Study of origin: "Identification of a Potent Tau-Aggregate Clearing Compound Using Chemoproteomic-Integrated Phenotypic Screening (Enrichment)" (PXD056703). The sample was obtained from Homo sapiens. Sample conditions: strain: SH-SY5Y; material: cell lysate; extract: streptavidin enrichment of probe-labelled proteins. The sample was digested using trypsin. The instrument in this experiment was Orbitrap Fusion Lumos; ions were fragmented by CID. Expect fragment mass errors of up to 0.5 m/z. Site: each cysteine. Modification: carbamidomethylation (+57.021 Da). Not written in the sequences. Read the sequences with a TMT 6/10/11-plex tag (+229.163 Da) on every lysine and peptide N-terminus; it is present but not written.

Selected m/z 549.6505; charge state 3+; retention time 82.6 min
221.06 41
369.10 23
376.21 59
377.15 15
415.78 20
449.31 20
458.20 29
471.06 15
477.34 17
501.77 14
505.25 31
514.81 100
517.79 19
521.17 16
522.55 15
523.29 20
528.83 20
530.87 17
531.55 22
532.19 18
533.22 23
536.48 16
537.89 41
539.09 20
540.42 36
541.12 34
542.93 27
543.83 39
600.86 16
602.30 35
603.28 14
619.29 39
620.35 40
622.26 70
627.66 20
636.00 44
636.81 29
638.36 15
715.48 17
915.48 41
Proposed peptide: IQDESLINEK
Confidence: very strong, 99%
Chemical formula: C66[13C]8H125N15[15N]2O24
Calculated monoisotopic mass: 1645.9292 Da
Matched intensity: 35%
Backbone bonds with an ion: 7 of 9
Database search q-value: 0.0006
Protein: Serine/threonine-protein phosphatase 6 regulatory ankyrin repeat subunit B (ANKRD44, Q8N8A2)
Taxon: Homo sapiens
Stretches of unproven order: I1-Q2, S5-L6
Assigned peaks:
221.06 41 unknown
369.10 23 unknown
376.21 59 y1
377.15 15 y1 iso1
415.78 20 unknown
449.31 20 b6-H2O^2
458.20 29 unknown
471.06 15 b2
477.34 17 unknown
501.77 14 unknown
505.25 31 y2
514.81 100 b7^2
517.79 19 unknown
521.17 16 unknown
522.55 15 unknown
523.29 20 unknown
528.83 20 unknown
530.87 17 unknown
531.55 22 y7^2
532.19 18 unknown
533.22 23 unknown
536.48 16 unknown
537.89 41 unknown
539.09 20 unknown
540.42 36 unknown
541.12 34 unknown
542.93 27 unknown
543.83 39 prec-H2O^3
600.86 16 unknown
602.30 35 unknown
603.28 14 unknown
619.29 39 y3
620.35 40 unknown
622.26 70 unknown
627.66 20 unknown
636.00 44 unknown
636.81 29 unknown
638.36 15 unknown
715.48 17 b4
915.48 41 b6